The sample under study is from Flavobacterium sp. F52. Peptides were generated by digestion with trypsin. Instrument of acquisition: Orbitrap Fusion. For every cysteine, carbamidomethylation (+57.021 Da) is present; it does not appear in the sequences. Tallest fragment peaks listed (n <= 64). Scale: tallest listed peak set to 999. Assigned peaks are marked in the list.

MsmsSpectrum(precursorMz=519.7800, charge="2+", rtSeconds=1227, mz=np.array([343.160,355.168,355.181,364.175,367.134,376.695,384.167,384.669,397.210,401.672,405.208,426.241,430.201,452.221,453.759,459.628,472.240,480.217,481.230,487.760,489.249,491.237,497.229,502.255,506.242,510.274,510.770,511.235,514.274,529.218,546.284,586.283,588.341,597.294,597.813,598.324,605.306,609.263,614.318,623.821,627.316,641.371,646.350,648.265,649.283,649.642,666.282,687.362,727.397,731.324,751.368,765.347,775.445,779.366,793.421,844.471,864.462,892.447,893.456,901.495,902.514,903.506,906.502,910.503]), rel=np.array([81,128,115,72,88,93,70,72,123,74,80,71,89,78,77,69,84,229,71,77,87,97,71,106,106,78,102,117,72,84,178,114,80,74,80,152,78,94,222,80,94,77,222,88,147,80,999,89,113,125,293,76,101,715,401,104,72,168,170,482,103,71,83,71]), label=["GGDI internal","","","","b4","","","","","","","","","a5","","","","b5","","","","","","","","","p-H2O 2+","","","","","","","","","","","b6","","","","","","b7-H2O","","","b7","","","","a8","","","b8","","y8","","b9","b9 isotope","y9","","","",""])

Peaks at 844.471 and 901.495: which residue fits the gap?
They sit 57.024 apart, and that matches glycine (G) (residue mass 57.021).

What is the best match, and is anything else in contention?
HGGDIEGIIK
How sure: 0.99

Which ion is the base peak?
The peak at m/z 666.282 is b7: the first 7 residues (HGGDIEG), charge 1+.

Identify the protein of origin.
Glycosidase (SAMN02927916_0532, A0ABY0L7K2, Flavobacterium anhuiense), residues 163 to 172 (not unique: other genes encoding it, 2).